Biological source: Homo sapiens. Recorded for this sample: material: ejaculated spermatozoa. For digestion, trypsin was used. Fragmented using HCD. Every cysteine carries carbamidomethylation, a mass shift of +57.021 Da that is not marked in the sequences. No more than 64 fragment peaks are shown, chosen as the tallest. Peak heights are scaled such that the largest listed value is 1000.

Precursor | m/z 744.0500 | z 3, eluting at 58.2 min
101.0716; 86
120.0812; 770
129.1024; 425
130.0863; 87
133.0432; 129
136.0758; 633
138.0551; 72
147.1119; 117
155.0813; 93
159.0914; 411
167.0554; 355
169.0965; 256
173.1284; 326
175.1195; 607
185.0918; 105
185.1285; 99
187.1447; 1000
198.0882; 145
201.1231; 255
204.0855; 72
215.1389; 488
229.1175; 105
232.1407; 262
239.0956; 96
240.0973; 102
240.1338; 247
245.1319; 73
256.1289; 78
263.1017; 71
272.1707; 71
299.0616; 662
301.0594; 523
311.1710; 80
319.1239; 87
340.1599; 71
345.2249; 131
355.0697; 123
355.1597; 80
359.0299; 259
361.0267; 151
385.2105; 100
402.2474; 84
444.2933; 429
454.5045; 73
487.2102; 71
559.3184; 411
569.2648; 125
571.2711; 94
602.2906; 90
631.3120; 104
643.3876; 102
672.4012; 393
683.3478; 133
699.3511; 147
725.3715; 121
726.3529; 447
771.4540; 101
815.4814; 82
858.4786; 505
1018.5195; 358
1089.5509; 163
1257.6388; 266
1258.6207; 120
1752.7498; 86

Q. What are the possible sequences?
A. TIASSEPSLSPAACWIDVLGR (confidence 0.90)

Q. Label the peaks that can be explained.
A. a(2) = 187.1447; y(1) = 175.1195; y(7) = 858.4786; b(2) = 215.1389; y(4) = 444.2933; W immonium = 159.0914; y(5) = 559.3184; y(6) = 672.4012; y(8) = 1018.5195; y(11) = 1257.6388; y(2) = 232.1407; internal PAA = 240.1338; y(9) = 1089.5509; y(3) = 345.2249; C(cam) immonium = 133.0432; internal PSLS = 385.2105; b(6)-H2O = 571.2711; internal SPA = 256.1289